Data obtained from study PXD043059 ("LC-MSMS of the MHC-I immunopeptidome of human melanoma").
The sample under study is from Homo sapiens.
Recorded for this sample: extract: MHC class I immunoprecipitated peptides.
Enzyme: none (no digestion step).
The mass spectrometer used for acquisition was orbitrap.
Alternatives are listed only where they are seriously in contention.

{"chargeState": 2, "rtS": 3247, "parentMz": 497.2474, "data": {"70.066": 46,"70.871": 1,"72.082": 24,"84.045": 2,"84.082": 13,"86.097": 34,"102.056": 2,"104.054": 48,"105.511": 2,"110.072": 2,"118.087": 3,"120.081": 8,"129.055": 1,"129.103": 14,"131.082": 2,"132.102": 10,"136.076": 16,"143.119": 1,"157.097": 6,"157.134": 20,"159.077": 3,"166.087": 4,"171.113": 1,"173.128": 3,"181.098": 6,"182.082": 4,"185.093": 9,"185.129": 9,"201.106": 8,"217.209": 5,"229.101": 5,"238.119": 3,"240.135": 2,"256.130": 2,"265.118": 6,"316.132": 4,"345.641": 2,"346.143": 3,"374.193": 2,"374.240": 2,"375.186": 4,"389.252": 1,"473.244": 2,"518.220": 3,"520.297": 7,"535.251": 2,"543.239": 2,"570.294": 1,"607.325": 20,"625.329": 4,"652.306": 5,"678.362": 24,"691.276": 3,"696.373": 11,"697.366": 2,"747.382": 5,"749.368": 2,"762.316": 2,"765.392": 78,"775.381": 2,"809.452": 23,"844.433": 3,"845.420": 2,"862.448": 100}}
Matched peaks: 70.07 is immonium P | 86.10 is immonium L/I | 104.05 is immonium M | 131.08 is int SA-CO | 132.10 is y1 | 157.10 is int PS-CO | 159.08 is int SA | 185.09 is int PS | 201.11 is a2 | 229.10 is b2 | 238.12 is int PSA-H2O | 256.13 is int PSA | 316.13 is b3 | 374.19 is y7-H2O++ | 389.25 is y3 | 520.30 is y4 | 607.33 is y5 | 678.36 is y6 | 747.38 is y7-H2O | 765.39 is y7 | 844.43 is y8-H2O | 845.42 is y8-NH3 | 862.45 is y8
Peptide call: MPSASMTRL - firm, 99%
Modified residues: none | Calculated mass: 992.4783 Da | Precursor mass error: +1.9 ppm | Matched intensity: 65% | Backbone bonds with an ion: 7 of 8 | Protein: Protein NDRG1 (NDRG1, Q92597) | Residues: 315-323 | Species: Homo sapiens | Residues whose order the peaks leave open: T7-R8